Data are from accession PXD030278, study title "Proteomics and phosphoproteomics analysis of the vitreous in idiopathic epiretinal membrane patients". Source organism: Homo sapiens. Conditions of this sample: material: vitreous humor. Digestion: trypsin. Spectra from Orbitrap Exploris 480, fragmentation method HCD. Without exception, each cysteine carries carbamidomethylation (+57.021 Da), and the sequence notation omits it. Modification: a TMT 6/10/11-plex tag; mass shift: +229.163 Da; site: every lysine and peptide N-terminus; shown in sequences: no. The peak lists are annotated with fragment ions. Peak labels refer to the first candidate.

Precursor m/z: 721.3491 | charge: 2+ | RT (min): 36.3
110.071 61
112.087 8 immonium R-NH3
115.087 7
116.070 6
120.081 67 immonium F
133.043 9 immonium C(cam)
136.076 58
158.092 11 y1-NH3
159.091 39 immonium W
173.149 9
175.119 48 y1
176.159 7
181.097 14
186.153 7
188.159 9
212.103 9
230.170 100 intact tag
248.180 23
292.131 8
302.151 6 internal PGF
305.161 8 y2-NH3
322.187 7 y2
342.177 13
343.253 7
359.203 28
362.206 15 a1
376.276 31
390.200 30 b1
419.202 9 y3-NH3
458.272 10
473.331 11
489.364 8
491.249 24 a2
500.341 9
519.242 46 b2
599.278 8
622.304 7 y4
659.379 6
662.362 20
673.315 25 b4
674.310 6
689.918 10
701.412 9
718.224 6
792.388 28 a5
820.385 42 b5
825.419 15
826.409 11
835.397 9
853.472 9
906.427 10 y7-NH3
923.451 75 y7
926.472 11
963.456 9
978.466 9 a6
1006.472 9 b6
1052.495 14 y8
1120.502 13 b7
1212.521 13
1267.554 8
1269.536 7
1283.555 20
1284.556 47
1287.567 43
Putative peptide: CEPGFWNFR (near certain, 99%)
PTMs: only the fixed ones; Theoretical neutral mass: 1440.6811 Da; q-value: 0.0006; Order taken from the database: P3-G4